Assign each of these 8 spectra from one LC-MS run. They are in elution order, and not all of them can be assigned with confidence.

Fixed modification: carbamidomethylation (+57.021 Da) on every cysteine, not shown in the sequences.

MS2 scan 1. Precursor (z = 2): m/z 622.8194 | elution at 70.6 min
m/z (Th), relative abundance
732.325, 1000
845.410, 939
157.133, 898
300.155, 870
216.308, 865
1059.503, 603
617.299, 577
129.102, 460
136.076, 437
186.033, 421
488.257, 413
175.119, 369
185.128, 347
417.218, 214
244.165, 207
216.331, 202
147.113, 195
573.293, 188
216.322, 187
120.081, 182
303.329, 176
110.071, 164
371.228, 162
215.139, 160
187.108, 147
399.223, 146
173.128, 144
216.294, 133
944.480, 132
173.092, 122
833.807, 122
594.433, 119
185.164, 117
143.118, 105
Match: AIDVIDEAGANR picked at isotope +1
Confidence in the match: very strong
Alternatives: nothing close
Matched peaks: 157.133 -> a2 | 175.119 -> y1 | 185.128 -> b2 | 300.155 -> b3 | 371.228 -> a4 | 399.223 -> b4 | 417.218 -> y4 | 488.257 -> y5 | 617.299 -> y6 | 732.325 -> y7 | 845.410 -> y8 | 944.480 -> y9 | 1059.503 -> y10

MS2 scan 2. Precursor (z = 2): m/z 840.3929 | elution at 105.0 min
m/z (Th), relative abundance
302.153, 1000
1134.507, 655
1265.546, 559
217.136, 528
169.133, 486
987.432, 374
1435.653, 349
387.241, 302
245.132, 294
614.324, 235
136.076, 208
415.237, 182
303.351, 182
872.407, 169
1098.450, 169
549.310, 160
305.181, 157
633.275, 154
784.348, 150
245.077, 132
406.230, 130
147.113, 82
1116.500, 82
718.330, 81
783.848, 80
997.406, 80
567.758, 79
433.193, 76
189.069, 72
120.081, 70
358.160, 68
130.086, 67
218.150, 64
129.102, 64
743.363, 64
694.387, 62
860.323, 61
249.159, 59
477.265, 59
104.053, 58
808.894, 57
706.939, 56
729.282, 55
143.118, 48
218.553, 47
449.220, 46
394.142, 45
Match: no reliable match

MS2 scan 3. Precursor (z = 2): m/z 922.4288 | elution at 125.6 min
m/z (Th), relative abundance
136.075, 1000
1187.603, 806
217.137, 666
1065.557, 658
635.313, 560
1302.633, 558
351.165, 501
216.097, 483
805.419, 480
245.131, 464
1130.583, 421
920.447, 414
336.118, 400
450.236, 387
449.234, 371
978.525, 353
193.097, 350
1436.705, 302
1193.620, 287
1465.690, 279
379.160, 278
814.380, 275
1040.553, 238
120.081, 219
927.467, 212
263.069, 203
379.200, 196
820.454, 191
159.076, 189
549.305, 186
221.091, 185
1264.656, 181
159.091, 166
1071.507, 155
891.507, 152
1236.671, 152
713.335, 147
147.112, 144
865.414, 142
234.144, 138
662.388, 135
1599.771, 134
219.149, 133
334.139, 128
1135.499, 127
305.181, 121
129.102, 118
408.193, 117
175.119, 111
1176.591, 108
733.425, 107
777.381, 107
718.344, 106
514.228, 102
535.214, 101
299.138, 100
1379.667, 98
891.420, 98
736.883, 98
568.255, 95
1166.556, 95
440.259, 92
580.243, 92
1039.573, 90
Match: SAGYYN(+0.98)GPIDGIWGSASK
Confidence in the match: very strong
Alternatives: nothing close
Matched peaks: 129.102 -> y1-H2O | 136.075 -> imm. Y | 147.112 -> y1 | 159.076 -> b2 | 159.091 -> imm. W | 216.097 -> b3 | 234.144 -> y2 | 305.181 -> y3 | 336.118 -> internal YN(+0.98)G | 351.165 -> a4 | 379.160 -> b4 | 449.234 -> y5 | 635.313 -> y6 | 805.419 -> y8 | 920.447 -> y9 | 1130.583 -> y11 | 1187.603 -> y12 | 1302.633 -> y13 | 1465.690 -> y14

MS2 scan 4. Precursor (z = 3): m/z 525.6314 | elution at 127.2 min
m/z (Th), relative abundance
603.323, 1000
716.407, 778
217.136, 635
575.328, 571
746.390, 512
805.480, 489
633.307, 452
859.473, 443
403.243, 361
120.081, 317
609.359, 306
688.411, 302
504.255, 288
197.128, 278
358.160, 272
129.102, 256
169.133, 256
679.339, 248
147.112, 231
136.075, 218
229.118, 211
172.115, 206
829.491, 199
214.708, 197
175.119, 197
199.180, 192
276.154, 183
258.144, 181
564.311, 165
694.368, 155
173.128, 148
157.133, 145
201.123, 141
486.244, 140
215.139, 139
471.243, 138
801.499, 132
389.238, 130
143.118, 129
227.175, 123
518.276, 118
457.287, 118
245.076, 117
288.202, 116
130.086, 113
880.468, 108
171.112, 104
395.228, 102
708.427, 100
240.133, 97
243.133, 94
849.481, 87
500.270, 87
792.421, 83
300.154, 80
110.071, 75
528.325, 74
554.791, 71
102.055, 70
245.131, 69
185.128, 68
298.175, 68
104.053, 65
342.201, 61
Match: RPYSVILLDE(+14.02)VEK
Confidence in the match: weak
Alternatives: nothing close
Matched peaks: 102.055 -> imm. E | 129.102 -> y1-H2O | 130.086 -> y1-NH3 | 136.075 -> imm. Y | 147.112 -> y1 | 258.144 -> y2-H2O | 276.154 -> y2 | 342.201 -> internal LLD | 358.160 -> internal DE(+14.02)V | 471.243 -> internal LDE(+14.02)V | 486.244 -> b4-H2O | 500.270 -> y4-H2O | 504.255 -> b4 | 518.276 -> y4 | 575.328 -> a5 | 603.323 -> b5 | 633.307 -> y5 | 688.411 -> a6 | 716.407 -> b6 | 746.390 -> y6 | 801.499 -> a7 | 829.491 -> b7 | 859.473 -> y7

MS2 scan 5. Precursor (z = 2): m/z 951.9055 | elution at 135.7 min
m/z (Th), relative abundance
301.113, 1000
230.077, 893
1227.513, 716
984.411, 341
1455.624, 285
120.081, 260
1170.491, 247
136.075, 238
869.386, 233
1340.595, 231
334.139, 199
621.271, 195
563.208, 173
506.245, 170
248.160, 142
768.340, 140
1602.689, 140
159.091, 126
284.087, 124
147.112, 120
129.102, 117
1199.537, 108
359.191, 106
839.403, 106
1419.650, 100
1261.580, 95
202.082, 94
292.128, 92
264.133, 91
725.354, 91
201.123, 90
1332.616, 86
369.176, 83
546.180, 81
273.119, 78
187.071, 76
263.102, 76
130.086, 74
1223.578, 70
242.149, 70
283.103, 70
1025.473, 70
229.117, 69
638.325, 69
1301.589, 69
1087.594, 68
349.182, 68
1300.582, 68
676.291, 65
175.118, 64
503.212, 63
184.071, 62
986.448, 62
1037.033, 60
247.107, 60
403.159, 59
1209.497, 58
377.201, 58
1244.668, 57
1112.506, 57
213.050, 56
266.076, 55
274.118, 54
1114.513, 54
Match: no confident match

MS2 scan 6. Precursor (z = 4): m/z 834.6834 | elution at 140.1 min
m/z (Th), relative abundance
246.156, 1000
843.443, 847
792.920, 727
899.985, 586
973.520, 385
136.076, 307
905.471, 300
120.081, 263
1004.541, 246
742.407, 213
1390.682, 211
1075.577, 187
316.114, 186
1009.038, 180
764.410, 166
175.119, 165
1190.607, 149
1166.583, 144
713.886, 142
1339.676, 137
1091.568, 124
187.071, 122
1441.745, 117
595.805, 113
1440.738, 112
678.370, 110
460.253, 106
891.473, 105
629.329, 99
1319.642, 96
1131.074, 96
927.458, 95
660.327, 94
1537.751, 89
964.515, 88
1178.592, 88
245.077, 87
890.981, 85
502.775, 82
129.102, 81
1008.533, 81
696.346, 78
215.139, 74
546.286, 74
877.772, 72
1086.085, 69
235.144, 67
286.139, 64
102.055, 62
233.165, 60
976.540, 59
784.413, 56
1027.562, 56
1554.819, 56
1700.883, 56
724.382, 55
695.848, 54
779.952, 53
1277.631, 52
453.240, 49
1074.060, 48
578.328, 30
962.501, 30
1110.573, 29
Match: ITR(+14.02)EEVYVADEAFLTGTAAEITPIRDVDAR
Confidence in the match: very weak
Alternatives: ITREE(+14.02)VYVADEAFLTGTAAEITPIRDVDAR, very weak; ITRE(+14.02)EVYVADEAFLTGTAAEITPIRDVDAR, very weak
The peaks do not settle the modification site.
Matched peaks for the leading candidate: 102.055 -> imm. E | 120.081 -> imm. F | 136.076 -> imm. Y | 175.119 -> y1 | 187.071 -> internal AD | 215.139 -> b2 | 245.077 -> internal DE | 246.156 -> y2 | 286.139 -> internal VAD | 316.114 -> internal ADE | 453.240 -> b7++ | 460.253 -> y4 | 502.775 -> b8++ | 578.328 -> y10++ | 595.805 -> b10++ | 660.327 -> b11++ | 678.370 -> y12++ | 695.848 -> b12++ | 696.346 -> b12++ iso1 | 713.886 -> y13++ | 742.407 -> b6 | 764.410 -> y14++ | 784.413 -> y15-NH3++ | 792.920 -> y15++ | 843.443 -> y16++ | 890.981 -> y17-H2O++ | 891.473 -> y17-NH3++ | 899.985 -> y17++ | 905.471 -> b7 | 964.515 -> y18-H2O++ | 973.520 -> y18++ | 976.540 -> a8 | 1004.541 -> b8 | 1009.038 -> y19++ | 1075.577 -> b9 | 1131.074 -> y21++ | 1166.583 -> y22++ | 1190.607 -> b10 | 1319.642 -> b11 | 1390.682 -> b12 | 1537.751 -> b13

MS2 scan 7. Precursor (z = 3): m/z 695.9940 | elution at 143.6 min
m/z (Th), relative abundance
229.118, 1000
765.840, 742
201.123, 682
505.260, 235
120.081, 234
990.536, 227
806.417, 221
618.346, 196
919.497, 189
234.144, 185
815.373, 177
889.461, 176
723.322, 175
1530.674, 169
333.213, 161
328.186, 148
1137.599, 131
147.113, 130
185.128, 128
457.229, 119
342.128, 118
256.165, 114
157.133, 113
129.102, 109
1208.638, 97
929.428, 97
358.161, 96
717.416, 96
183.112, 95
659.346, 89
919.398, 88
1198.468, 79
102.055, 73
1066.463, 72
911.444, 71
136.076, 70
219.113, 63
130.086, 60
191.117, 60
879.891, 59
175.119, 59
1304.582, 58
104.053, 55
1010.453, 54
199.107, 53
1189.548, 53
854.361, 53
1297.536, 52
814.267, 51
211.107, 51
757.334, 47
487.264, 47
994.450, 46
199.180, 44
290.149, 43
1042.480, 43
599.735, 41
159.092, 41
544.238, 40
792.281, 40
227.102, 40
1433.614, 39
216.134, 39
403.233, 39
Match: VEVEVPEDYMGDVIGDVAK and a sodium ion in place of a proton (+21.982 Da), position not fixed by the fragments
Confidence in the match: weak
Alternatives: nothing close
Matched peaks: 102.055 -> imm. E | 104.053 -> imm. M | 129.102 -> y1-H2O | 130.086 -> y1-NH3 | 136.076 -> imm. Y | 147.113 -> y1 | 199.107 -> internal PE-CO | 201.123 -> a2 | 211.107 -> b2-H2O | 227.102 -> internal PE | 229.118 -> b2 | 328.186 -> b3 | 342.128 -> internal PED | 358.161 -> internal EVE | 457.229 -> b4 | 757.334 -> y14-NH3++ | 765.840 -> y14++ | 815.373 -> y15++ | 879.891 -> y16++ | 929.428 -> y17++ | 1042.480 -> b9-H2O | 1189.548 -> y11 | 1304.582 -> y12 | 1433.614 -> y13 | 1530.674 -> y14

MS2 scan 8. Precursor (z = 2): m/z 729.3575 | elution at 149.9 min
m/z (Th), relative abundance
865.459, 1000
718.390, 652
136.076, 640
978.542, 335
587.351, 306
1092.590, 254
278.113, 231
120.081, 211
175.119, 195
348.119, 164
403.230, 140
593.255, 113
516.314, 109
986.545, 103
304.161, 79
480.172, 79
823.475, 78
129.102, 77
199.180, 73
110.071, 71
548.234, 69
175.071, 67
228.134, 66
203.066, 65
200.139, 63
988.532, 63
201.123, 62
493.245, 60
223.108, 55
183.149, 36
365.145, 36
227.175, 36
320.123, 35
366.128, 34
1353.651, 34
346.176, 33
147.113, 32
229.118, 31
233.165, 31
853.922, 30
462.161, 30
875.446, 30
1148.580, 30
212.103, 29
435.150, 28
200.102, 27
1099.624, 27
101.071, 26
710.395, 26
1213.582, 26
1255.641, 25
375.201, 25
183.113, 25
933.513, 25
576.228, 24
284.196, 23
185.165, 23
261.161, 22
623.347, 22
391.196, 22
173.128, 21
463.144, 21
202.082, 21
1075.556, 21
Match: unknown

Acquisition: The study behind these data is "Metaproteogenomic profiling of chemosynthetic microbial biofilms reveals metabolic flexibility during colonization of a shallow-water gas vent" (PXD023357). Sample details: organism: microbial mat metagenome (Epsilon- and Gammaproteobacteria); material: filamentous microbial biofilm; setting: shallow-water marine gas vent, about 3 m depth; extract: total protein, Laemmli buffer and urea, in-gel trypsin digest; method: label-free nanoLC-MS/MS, C18, Q Exactive HF, data-dependent acquisition. Cleavage enzyme: trypsin.